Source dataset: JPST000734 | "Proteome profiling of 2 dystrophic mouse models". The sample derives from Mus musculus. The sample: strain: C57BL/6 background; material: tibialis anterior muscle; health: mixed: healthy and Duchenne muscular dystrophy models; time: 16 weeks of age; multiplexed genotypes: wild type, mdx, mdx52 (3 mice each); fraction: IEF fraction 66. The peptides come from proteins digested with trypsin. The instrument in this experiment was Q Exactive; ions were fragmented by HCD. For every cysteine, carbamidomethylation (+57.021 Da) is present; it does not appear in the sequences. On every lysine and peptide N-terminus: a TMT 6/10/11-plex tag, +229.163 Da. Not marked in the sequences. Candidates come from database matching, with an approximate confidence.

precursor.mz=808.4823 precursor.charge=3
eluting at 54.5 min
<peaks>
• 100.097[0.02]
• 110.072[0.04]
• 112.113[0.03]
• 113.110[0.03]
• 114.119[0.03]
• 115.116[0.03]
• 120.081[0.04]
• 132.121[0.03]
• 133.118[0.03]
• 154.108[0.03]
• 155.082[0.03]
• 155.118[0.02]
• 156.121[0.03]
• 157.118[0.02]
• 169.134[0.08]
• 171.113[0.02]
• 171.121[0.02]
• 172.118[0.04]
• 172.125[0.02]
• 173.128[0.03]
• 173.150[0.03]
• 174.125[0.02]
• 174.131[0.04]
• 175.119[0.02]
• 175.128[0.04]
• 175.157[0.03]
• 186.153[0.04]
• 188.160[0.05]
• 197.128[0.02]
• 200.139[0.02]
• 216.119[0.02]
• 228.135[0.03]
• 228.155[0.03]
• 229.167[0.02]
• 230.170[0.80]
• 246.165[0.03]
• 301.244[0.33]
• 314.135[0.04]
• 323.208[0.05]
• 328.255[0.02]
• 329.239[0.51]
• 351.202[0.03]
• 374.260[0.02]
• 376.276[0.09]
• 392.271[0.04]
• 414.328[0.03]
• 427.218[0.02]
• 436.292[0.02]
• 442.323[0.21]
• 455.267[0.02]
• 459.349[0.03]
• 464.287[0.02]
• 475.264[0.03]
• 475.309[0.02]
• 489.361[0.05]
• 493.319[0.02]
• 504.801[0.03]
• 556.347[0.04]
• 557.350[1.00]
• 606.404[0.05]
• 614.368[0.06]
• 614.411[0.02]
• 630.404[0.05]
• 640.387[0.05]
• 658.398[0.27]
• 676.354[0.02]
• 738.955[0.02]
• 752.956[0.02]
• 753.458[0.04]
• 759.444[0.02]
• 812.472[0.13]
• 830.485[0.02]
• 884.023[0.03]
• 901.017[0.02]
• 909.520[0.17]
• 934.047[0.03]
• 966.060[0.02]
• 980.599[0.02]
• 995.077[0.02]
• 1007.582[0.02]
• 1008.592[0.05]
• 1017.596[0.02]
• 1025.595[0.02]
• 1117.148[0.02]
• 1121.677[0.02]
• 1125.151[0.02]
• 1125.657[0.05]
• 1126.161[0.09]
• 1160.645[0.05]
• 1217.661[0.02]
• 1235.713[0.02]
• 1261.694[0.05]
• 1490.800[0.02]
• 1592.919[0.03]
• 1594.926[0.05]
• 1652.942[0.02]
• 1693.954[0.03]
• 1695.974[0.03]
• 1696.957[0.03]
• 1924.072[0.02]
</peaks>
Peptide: not identified
Neutral mass: 2422.425 Da